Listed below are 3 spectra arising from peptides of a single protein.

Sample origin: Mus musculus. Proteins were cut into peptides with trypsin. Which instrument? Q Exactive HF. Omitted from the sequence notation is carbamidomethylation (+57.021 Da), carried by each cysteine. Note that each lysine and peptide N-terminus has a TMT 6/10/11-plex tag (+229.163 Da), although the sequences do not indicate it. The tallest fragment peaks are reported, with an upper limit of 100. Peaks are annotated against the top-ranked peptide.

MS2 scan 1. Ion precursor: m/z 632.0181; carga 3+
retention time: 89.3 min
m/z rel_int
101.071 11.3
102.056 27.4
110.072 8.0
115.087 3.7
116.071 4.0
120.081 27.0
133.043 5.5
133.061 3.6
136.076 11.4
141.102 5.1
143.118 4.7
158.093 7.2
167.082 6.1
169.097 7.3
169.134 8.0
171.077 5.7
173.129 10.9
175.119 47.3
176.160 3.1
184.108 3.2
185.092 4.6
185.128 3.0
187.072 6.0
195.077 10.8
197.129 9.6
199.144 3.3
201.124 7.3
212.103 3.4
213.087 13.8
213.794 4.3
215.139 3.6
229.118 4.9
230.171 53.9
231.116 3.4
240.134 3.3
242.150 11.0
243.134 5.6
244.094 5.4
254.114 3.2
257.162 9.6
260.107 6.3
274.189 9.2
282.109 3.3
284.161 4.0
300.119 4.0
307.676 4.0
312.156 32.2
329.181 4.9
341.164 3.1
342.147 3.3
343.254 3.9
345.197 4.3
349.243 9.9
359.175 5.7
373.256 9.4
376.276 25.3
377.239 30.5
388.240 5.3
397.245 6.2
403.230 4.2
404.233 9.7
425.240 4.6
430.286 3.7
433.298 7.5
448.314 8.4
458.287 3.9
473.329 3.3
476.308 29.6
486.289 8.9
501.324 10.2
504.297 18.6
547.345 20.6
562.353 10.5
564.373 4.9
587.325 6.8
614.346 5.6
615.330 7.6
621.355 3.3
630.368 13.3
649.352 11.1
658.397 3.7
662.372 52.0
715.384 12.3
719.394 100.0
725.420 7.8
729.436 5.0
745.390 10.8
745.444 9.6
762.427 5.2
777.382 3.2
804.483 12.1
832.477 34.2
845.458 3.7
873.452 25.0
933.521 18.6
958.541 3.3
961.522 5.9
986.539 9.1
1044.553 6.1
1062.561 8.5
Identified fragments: 175.119 y1+; 274.189 y2+; 373.256 y3+; 504.297 y4+; 745.444 y6+; 933.521 y8+; 377.239 b1+; 476.308 b2+; 547.345 b3+; 662.372 b4+; 719.394 b5+; 832.477 b6+; 961.522 b7+; 1062.561 b8+; 158.093 y1-NH3+; 257.162 y2-NH3+; 486.289 y4-H2O+; 615.330 y5-NH3+; 1044.553 b8-H2O+; 349.243 a1+; 448.314 a2+; 804.483 a6+; 173.129 internal SI-CO; 187.072 internal AN(deam); 199.144 internal VV; 201.124 internal SI; 215.139 internal IE-CO; 231.116 internal MV; 242.150 internal IQ; 243.134 internal IE; 244.094 internal AN(deam)G; 260.107 internal QM; 329.181 internal SIQ; 359.175 internal QMV; 101.071 immonium Q; 102.056 immonium E; 120.081 immonium F; 230.171 intact tag
Peptide: FVAN(deam)GIETSIQMVVR - 99%

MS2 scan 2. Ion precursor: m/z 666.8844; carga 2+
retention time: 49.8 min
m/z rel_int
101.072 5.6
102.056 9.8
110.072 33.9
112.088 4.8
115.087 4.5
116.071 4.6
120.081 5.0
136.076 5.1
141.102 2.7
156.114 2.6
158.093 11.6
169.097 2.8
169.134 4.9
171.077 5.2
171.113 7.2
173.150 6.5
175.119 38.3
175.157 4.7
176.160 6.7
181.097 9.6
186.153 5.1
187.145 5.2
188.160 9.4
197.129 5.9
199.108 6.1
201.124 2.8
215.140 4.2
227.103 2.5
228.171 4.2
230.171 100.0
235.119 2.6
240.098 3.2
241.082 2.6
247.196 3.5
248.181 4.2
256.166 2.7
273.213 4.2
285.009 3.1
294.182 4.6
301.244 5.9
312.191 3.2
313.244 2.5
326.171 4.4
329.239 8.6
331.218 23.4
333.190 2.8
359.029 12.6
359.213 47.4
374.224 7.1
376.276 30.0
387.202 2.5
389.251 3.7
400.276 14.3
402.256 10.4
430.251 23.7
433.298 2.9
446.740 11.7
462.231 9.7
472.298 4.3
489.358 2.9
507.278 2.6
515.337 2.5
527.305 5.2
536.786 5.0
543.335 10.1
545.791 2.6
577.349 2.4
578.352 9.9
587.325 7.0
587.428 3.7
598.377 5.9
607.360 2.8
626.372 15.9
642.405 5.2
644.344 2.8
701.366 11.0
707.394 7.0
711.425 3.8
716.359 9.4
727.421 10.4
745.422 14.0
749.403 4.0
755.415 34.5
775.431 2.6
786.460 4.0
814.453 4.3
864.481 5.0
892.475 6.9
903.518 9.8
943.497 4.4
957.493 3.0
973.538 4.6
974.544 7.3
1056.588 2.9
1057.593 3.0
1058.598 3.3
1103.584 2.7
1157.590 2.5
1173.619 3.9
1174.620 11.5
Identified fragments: 376.276 y1+; 578.352 y2+; 707.394 y3+; 903.518 y5+; 974.544 y6+; 359.213 b1+; 430.251 b2+; 527.305 b3+; 626.372 b4+; 755.415 b5+; 957.493 b6+; 331.218 a1+; 402.256 a2+; 598.377 a4+; 727.421 a5+; 326.171 internal PVE; 102.056 immonium E; 230.171 intact tag
Peptide: EAPVEW(ox)K - 90%

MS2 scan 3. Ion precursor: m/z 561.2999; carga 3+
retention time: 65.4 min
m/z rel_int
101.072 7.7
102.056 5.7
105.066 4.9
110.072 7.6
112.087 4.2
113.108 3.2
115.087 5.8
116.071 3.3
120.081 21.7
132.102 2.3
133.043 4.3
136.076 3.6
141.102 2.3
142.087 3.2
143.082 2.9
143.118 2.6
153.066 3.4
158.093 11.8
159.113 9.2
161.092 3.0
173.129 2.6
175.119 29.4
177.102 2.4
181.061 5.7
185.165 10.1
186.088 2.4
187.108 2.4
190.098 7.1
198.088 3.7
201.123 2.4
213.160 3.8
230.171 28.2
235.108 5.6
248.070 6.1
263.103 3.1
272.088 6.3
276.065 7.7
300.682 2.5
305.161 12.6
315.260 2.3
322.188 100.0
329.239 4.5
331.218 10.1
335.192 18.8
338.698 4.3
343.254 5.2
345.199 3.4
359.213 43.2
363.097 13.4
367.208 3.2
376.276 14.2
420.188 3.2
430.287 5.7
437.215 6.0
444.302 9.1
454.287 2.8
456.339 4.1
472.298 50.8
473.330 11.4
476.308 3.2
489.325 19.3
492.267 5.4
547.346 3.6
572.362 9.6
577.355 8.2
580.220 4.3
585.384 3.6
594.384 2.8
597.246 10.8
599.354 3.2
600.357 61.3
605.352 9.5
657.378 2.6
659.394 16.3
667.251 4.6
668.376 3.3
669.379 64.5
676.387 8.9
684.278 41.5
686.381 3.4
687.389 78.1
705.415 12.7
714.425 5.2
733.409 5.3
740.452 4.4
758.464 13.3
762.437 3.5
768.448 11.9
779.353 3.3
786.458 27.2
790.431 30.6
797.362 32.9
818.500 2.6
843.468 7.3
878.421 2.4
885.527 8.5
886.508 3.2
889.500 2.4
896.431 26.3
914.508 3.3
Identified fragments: 175.119 y1+; 322.188 y2+; 437.215 y3+; 597.246 y4+; 684.278 y5+; 797.362 y6+; 896.431 y7+; 359.213 b1+; 472.298 b2+; 600.357 b3+; 687.389 b4+; 786.458 b5+; 885.527 b6+; 158.093 y1-NH3+; 305.161 y2-NH3+; 420.188 y3-NH3+; 580.220 y4-NH3+; 667.251 y5-NH3+; 779.353 y6-H2O+; 878.421 y7-H2O+; 454.287 b2-H2O+; 669.379 b4-H2O+; 768.448 b5-H2O+; 331.218 a1+; 444.302 a2+; 572.362 a3+; 659.394 a4+; 758.464 a5+; 159.113 internal SV-CO; 173.129 internal LS-CO; 185.165 internal VL-CO; 187.108 internal SV; 201.123 internal LS; 213.160 internal VL; 235.108 internal DF-CO; 248.070 internal SC; 263.103 internal DF; 276.065 internal CD; 363.097 internal SCD; 101.072 immonium Q; 102.056 immonium E; 112.087 immonium R-NH3; 120.081 immonium F; 133.043 immonium C(cam); 230.171 intact tag
Peptide: ELQSVVLSCDFR - 99%

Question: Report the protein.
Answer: Obscurin (Obscn, A2AAJ9).